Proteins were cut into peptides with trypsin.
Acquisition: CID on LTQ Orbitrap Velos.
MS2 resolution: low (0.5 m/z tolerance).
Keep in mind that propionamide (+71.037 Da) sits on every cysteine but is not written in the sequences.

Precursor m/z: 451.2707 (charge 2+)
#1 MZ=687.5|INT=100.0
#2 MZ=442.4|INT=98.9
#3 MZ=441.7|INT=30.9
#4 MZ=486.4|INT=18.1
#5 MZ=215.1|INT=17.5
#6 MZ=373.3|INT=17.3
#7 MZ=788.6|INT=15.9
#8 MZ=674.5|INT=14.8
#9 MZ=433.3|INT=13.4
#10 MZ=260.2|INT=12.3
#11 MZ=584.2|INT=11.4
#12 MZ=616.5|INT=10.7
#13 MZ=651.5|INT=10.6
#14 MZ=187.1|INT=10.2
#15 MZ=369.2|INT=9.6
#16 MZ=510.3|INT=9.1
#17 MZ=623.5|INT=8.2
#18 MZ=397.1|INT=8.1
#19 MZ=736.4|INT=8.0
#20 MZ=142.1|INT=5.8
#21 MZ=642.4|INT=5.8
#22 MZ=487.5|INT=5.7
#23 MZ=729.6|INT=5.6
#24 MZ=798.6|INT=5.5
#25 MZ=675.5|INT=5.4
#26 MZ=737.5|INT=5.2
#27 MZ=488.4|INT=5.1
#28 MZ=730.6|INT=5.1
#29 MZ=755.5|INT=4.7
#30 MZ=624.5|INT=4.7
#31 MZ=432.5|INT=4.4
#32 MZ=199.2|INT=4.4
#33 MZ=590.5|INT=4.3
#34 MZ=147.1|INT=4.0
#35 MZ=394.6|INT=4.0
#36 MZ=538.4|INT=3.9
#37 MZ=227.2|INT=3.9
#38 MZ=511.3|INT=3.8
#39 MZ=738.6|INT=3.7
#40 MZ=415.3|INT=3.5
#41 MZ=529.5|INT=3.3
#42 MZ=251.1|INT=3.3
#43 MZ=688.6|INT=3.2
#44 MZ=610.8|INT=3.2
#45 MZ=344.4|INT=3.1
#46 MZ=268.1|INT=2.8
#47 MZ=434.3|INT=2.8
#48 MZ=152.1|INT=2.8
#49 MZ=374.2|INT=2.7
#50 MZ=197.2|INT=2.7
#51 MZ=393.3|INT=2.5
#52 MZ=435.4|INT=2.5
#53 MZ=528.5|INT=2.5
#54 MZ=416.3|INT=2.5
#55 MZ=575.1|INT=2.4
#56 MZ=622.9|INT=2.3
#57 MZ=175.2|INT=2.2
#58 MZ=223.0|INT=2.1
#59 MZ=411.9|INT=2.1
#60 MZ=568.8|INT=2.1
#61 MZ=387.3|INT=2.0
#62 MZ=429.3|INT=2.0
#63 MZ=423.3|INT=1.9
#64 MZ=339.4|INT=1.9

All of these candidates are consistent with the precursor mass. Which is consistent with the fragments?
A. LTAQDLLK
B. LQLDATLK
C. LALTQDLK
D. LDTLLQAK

Which one? A, LTAQDLLK. The counts of b and y ions that match are 13 for A, 7 for B, 6 for C and 4 for D.

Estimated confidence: 99%
Annotation: 147.1 = y(1) | 187.1 = a(2) | 197.2 = b(2)-H2O | 215.1 = b(2) | 260.2 = y(2) | 268.1 = b(3)-H2O | 373.3 = y(3) | 374.2 = y(3) iso1 | 442.4 = parent-H2O^2+ | 616.5 = y(5) | 642.4 = b(6) | 687.5 = y(6) | 688.6 = y(6) iso1 | 755.5 = b(7) | 788.6 = y(7)